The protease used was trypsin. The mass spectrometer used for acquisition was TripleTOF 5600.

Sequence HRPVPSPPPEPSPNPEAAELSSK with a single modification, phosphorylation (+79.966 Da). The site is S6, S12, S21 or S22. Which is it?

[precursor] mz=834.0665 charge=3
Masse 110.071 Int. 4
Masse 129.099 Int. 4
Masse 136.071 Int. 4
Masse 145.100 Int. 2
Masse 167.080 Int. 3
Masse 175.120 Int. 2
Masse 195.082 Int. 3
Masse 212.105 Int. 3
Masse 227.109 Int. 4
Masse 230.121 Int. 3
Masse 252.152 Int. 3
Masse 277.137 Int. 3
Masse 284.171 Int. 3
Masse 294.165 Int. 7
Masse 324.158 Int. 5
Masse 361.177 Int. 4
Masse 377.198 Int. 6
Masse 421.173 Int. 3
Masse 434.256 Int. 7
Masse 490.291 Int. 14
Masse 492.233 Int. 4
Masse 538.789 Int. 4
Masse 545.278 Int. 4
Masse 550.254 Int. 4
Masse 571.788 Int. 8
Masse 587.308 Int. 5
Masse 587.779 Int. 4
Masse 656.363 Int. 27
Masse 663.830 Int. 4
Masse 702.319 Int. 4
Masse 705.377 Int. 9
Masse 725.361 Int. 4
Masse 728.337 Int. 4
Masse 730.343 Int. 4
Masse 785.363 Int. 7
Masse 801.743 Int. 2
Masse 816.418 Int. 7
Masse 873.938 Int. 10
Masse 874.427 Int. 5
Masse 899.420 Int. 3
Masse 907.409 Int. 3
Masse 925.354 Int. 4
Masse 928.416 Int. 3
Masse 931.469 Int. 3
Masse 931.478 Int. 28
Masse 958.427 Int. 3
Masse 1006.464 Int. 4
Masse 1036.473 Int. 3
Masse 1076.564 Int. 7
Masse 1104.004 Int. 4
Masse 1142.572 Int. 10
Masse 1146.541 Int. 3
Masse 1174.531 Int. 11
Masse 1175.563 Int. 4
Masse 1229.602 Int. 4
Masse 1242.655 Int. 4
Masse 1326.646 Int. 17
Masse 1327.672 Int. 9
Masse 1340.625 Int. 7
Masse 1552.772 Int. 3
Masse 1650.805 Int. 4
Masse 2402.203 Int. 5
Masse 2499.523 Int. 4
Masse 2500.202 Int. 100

Ion evidence (y17^2 at 873.938, b10 at 1174.531 and y13 at 1326.646) fits S6, not S12. The ions y11 at 1142.572, b10 at 1174.531 and y13 at 1326.646 fit S6 and not S21. y11 at 1142.572, b10 at 1174.531 and y13 at 1326.646 can be matched with the modification on S6, but not with it on S22. The site is S6: HRPVPS[+79.9663]PPPEPSPNPEAAELSSK.

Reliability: high
Explained peaks: 656.363: b6-H3PO4 | 1326.646: y13 | 490.291: b4 | 1174.531: b10 | 1142.572: y11 | 873.938: y17^2 | 705.377: y7 | 571.788: y11^2 | 1076.564: b10-H3PO4 | 434.256: y4 | 785.363: b14^2 | 816.418: y8-H2O | 294.165: b2 | 1340.625: b12-H2O | 587.308: b11-H3PO4^2 | 324.158: internal PPE | 663.830: y13^2 | 1229.602: y12 | 110.071: imm H | 538.789: b10-H3PO4^2 | 587.779: b10^2 | 728.337: b13^2 | 1104.004: y21^2 | 931.469: y9 | 1552.772: y15 | 277.137: b2-NH3 | 1146.541: a10